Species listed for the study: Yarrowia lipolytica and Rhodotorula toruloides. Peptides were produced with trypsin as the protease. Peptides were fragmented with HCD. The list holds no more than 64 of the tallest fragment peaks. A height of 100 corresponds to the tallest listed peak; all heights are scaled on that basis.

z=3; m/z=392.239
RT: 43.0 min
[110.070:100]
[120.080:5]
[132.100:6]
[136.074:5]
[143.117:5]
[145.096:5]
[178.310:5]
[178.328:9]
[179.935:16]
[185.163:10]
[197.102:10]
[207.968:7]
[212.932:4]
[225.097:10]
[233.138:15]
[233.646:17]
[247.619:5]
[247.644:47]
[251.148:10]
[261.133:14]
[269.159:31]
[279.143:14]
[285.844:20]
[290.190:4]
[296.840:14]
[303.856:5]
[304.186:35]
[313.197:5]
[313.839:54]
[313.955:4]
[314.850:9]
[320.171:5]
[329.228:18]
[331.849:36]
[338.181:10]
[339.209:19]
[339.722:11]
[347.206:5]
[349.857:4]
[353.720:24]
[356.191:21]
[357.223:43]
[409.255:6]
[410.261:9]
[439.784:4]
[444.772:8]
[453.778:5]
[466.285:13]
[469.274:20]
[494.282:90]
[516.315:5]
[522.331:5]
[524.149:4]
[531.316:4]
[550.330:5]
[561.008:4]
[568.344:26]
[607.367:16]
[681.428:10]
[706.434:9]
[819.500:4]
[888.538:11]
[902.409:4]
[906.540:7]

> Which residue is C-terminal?
R = arginine.

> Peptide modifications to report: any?
No reportable modification.

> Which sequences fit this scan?
VLQQVLRYR
ID confidence: 90%

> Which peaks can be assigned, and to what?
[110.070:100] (unassigned)
[120.080:5] (unassigned)
[132.100:6] (unassigned)
[136.074:5] (imm Y)
[143.117:5] (unassigned)
[145.096:5] (unassigned)
[178.310:5] (unassigned)
[178.328:9] (unassigned)
[179.935:16] (unassigned)
[185.163:10] (a2)
[197.102:10] (unassigned)
[207.968:7] (unassigned)
[212.932:4] (unassigned)
[225.097:10] (unassigned)
[233.138:15] (unassigned)
[233.646:17] (unassigned)
[247.619:5] (unassigned)
[247.644:47] (y3++)
[251.148:10] (unassigned)
[261.133:14] (unassigned)
[269.159:31] (unassigned)
[279.143:14] (unassigned)
[285.844:20] (unassigned)
[290.190:4] (unassigned)
[296.840:14] (unassigned)
[303.856:5] (unassigned)
[304.186:35] (y4++)
[313.197:5] (unassigned)
[313.839:54] (unassigned)
[313.955:4] (unassigned)
[314.850:9] (unassigned)
[320.171:5] (y2-H2O)
[329.228:18] (unassigned)
[331.849:36] (unassigned)
[338.181:10] (y2)
[339.209:19] (unassigned)
[339.722:11] (unassigned)
[347.206:5] (unassigned)
[349.857:4] (unassigned)
[353.720:24] (y5++)
[356.191:21] (int QQV)
[357.223:43] (unassigned)
[409.255:6] (unassigned)
[410.261:9] (b7-H2O++)
[439.784:4] (unassigned)
[444.772:8] (unassigned)
[453.778:5] (unassigned)
[466.285:13] (unassigned)
[469.274:20] (b4)
[494.282:90] (y3)
[516.315:5] (unassigned)
[522.331:5] (unassigned)
[524.149:4] (unassigned)
[531.316:4] (unassigned)
[550.330:5] (b5-H2O)
[561.008:4] (unassigned)
[568.344:26] (b5)
[607.367:16] (y4)
[681.428:10] (b6)
[706.434:9] (y5)
[819.500:4] (unassigned)
[888.538:11] (unassigned)
[902.409:4] (unassigned)
[906.540:7] (unassigned)

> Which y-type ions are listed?
y2, y3, y4 and y5.

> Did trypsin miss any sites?
Total missed: 1 (after R7).

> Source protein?
Uncharacterized protein (AAT19DRAFT_9818, A0A2T0A144, Rhodotorula toruloides), residues 1248 to 1256 (other genes whose proteins hold it: 1).